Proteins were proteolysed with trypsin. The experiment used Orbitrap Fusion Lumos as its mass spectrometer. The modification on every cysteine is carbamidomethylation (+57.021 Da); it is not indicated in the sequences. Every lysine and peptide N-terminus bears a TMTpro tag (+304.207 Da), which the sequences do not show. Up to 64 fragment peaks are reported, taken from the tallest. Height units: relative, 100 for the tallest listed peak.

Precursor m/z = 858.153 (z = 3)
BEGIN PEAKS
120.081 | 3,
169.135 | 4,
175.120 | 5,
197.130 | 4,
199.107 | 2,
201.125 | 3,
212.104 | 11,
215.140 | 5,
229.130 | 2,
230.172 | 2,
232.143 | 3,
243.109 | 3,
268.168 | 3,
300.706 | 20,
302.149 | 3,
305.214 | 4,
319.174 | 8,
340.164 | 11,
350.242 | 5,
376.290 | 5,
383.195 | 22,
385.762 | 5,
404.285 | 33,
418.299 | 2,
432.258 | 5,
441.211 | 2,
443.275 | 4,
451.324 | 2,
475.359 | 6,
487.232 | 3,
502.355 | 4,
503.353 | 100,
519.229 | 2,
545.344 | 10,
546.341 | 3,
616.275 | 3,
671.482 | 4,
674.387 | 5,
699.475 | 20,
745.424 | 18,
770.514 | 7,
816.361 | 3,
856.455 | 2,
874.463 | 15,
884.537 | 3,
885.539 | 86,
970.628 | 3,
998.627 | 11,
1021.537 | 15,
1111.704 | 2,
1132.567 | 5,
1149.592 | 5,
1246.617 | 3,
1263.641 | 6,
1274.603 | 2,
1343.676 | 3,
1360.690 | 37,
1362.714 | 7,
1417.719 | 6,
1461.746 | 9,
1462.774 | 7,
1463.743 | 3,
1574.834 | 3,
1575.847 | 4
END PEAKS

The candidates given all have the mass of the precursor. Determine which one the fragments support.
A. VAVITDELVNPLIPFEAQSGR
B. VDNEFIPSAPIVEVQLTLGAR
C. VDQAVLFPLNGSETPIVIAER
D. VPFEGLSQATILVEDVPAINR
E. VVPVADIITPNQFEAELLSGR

Answer: E (VVPVADIITPNQFEAELLSGR). Looking at matched b and y ions, we get 4 for A, 2 for B, 2 for C, 2 for D and 21 for E.

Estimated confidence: 0.99
Assigned peaks: 175.120 y1 +R, 232.143 y2 +G, 319.174 y3 +S, 432.258 y4 +L, 545.344 y5 +L, 674.387 y6 +E, 745.424 y7 +A, 874.463 y8 +E, 1021.537 y9 +F, 1149.592 y10 +Q, 1263.641 y11 +N, 1360.690 y12 +P, 1461.746 y13 +T, 1574.834 y14 +I, 404.285 b1 +V, 503.353 b2 +V, 699.475 b4 +PV, 770.514 b5 +A, 885.539 b6 +D, 998.627 b7 +I, 1111.704 b8 +I, 302.149 y3-NH3, 856.455 y8-H2O, 1132.567 y10-NH3, 1246.617 y11-NH3, 1343.676 y12-NH3, 376.290 a1, 475.359 a2, 671.482 a4, 970.628 a7, 169.135 VP-CO internal, 197.130 VP internal, 199.107 TP internal, 201.125 LS internal, 212.104 PN internal, 215.140 IT internal, 243.109 NQ internal, 268.168 PVA internal, 340.164 PNQ internal, 383.195 PVAD internal, 441.211 TPNQ internal, 487.232 PNQF internal, 616.275 PNQFE internal, 120.081 imm(F), 305.214 whole tag, 1575.847 y14 isotope